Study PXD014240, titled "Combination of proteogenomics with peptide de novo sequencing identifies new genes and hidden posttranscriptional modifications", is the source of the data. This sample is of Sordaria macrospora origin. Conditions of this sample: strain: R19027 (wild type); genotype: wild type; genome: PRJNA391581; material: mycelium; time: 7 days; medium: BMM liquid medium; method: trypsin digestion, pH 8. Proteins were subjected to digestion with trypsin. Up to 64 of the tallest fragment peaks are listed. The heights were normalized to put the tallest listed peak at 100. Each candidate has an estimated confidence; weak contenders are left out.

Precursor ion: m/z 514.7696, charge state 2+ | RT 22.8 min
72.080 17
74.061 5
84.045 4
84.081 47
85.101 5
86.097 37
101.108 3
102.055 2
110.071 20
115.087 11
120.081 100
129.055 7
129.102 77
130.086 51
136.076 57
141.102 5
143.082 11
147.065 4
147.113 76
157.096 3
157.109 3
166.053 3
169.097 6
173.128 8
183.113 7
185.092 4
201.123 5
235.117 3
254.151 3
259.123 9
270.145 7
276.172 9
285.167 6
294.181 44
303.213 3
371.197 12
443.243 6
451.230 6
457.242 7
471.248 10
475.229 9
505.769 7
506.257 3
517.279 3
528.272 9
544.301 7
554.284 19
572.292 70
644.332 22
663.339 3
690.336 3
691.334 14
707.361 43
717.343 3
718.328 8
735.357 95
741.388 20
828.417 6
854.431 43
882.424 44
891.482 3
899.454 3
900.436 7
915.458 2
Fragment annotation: {"imm. T": 74.061, "imm. Q-NH3": 84.045, "imm. K-NH3": 84.081, "imm. K": 101.108, "imm. F": 120.081, "y1-H2O": 129.102, "y1-NH3": 130.086, "imm. Y": 136.076, "y1": 147.113, "y2-H2O": 276.172, "b2": 285.167, "y2": 294.181, "y3": 457.242, "b3": 471.248, "precursor-NH3++": 506.257, "a4": 544.301, "b4-H2O": 554.284, "b4": 572.292, "a5": 707.361, "b5-H2O": 717.343, "b5-NH3": 718.328, "b5": 735.357, "a6": 854.431, "b6": 882.424}
Interpretation: RQWTYFK (near certain, 99%)
Chemical formula: C50H69N13O11 | Intensity explained: 72% | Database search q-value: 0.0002 | Protein: MSC1 protein (SMACR_07332, A0A8S8ZCX6) | Position in protein: 486-492 | Stretches of unproven order: R1-Q2